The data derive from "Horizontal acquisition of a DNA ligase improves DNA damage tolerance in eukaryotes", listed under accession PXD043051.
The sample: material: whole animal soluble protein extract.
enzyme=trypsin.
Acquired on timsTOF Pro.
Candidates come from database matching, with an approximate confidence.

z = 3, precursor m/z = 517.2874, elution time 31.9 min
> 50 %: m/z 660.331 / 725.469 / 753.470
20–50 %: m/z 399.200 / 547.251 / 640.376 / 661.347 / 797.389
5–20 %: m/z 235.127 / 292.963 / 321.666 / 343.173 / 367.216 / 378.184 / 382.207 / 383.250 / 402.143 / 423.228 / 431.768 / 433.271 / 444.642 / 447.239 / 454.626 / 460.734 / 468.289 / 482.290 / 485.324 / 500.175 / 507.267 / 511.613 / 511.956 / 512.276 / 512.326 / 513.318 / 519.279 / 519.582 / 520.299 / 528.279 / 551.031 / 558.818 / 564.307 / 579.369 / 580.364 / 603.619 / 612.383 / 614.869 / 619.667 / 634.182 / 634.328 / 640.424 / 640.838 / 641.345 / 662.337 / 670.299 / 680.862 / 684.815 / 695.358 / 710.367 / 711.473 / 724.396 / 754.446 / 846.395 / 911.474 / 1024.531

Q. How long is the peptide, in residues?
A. 12 residues in total.

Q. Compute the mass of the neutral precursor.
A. 1548.840 Da, the result of (m/z minus 1.00728) times 3.

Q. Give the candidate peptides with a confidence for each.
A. IRELQLHIDQER
Match probability: 0.99

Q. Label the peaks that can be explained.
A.
725.469  a6
660.331  y5
753.470  b6
797.389  y6
640.376  b5
547.251  y4
399.200  y6^2
382.207  b3-NH3
511.613  precursor-NH3^3
710.367  y11-NH3^2
512.326  b4
640.838  y10^2
321.666  y5-H2O^2
612.383  a5